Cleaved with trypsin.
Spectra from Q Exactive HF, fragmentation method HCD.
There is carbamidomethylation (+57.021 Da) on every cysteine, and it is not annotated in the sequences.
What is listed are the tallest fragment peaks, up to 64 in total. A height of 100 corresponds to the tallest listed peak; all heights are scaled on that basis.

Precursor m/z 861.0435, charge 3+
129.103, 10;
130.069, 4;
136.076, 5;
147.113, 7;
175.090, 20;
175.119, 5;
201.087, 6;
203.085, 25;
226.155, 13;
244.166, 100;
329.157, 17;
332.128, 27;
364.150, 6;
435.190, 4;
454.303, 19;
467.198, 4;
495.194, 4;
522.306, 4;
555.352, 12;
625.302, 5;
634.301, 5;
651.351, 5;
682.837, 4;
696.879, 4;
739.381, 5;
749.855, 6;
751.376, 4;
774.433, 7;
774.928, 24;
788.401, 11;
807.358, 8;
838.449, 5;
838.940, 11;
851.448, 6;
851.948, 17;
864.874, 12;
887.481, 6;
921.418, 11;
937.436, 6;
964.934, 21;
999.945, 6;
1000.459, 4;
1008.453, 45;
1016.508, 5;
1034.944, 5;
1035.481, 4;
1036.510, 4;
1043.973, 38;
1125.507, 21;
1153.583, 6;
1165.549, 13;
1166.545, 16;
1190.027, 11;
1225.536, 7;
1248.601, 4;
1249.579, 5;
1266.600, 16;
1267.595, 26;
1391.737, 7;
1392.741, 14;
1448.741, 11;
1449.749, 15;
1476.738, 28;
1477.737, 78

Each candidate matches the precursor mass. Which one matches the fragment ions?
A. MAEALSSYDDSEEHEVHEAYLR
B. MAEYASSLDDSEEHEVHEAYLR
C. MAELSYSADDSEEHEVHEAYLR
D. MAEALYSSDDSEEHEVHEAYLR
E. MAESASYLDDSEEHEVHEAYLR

(B)
Count of matched b and y ions: 15 for A, 20 for B, 15 for C, 15 for D and 16 for E.

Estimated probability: 99%
Matched peaks:
136.076 → immonium Y
175.090 → a2+
175.119 → y1+
203.085 → b2+
332.128 → b3+
364.150 → internal AEY
435.190 → internal AEYA
467.198 → a4+
495.194 → b4+
522.306 → y4+
651.351 → y5+
749.855 → y12++
788.401 → y6+
807.358 → y13++
864.874 → y14++
887.481 → y7+
921.418 → y15++
964.934 → y16++
999.945 → y17-NH3++
1008.453 → y17++
1016.508 → y8+
1034.944 → y18-H2O++
1043.973 → y18++
1125.507 → y19++
1153.583 → y9+
1190.027 → y20++
1225.536 → y21++
Apparently also in the isolation window: GDRPPEVGEVETPLPK (2+), giving y1+ 147.113, y2+ 244.166, b3+ 329.157, y4+ 454.303, y5+ 555.352, b7+ 751.376, b9+ 937.436, b10+ 1036.510, b11+ 1165.549, b12+ 1266.600, y13+ 1391.737, b14+ 1476.738